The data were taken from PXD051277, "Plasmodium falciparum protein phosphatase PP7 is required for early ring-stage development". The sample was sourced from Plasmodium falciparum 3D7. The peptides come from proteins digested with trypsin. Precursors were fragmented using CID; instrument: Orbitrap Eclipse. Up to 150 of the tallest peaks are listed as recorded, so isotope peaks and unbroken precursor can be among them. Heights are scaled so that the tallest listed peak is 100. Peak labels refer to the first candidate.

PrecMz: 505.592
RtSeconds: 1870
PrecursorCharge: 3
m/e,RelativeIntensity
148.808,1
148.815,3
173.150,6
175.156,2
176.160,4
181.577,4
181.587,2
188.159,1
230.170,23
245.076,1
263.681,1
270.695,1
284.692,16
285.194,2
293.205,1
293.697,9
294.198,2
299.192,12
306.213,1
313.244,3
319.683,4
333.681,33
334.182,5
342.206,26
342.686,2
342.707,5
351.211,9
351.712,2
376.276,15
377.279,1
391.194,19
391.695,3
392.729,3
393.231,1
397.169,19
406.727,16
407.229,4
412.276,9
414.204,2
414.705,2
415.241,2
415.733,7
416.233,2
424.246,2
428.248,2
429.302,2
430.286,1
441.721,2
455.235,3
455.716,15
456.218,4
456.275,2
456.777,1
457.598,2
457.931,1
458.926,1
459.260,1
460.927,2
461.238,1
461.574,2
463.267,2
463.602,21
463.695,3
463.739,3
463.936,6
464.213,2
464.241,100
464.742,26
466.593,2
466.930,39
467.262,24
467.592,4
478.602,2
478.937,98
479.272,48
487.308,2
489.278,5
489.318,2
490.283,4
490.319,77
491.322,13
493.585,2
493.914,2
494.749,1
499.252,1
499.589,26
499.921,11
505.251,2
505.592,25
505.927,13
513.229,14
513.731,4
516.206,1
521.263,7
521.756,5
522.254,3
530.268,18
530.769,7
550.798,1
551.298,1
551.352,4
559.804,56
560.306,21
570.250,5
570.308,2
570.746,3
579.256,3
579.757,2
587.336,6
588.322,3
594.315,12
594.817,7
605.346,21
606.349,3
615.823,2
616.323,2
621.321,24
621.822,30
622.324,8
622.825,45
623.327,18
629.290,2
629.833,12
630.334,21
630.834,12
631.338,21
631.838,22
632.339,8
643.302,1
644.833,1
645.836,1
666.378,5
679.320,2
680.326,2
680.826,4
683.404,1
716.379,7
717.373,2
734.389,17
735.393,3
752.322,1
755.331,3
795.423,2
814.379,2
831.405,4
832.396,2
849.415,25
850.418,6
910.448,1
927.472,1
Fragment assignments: [(376.276, "y1 +K[TMT6plex]"), (490.319, "y2 +N"), (605.346, "y3 +D"), (734.389, "y4 +E"), (849.415, "y5 +D"), (559.804, "y7 2+ +LR"), (397.169, "b1 +[TMT6plex]-S[Phospho]"), (333.681, "b3 2+ +LR"), (391.194, "b4 2+ +D"), (455.716, "b5 2+ +E"), (513.229, "b6 2+ +D"), (570.250, "b7 2+ +N"), (587.336, "y3-H2O"), (588.322, "y3-NH3"), (716.379, "y4-H2O"), (831.405, "y5-H2O"), (832.396, "y5-NH3"), (494.749, "y6-NH3 2+"), (550.798, "y7-H2O 2+"), (412.276, "b2-H3PO4"), (284.692, "b3-H3PO4 2+"), (683.404, "b4-H3PO4"), (342.206, "b4-H3PO4 2+"), (406.727, "b5-H3PO4 2+"), (927.472, "b6-H3PO4"), (464.241, "b6-H3PO4 2+"), (521.263, "b7-H3PO4 2+"), (499.589, "precursor-H2O 3+"), (505.592, "precursor 3+"), (245.076, "int DE"), (516.206, "int RDED"), (230.170, "intact tag"), (285.194, "b3-H3PO4 2+ isotope"), (334.182, "b3 2+ isotope"), (342.707, "b4-H3PO4 2+ isotope"), (377.279, "y1 isotope"), (391.695, "b4 2+ isotope"), (407.229, "b5-H3PO4 2+ isotope"), (456.218, "b5 2+ isotope"), (464.742, "b6-H3PO4 2+ isotope"), (491.322, "y2 isotope"), (499.921, "precursor-H2O 3+ isotope"), (505.927, "precursor 3+ isotope"), (513.731, "b6 2+ isotope"), (551.298, "y7-H2O 2+ isotope"), (560.306, "y7 2+ isotope"), (606.349, "y3 isotope"), (735.393, "y4 isotope"), (850.418, "y5 isotope")]
Peptide call: [TMT6plex]-S[Phospho]LRDEDNK[TMT6plex]
Certainty: 0.99
Other contenders: none in contention
Mods: a TMT 6/10/11-plex tag on the N-terminus, phosphorylation on S1 and a TMT 6/10/11-plex tag on K8
Monoisotopic mass: 1513.7543 Da
Intensity explained: 50%
Protein's organism: Plasmodium falciparum
Stretches of unproven order: L2-R3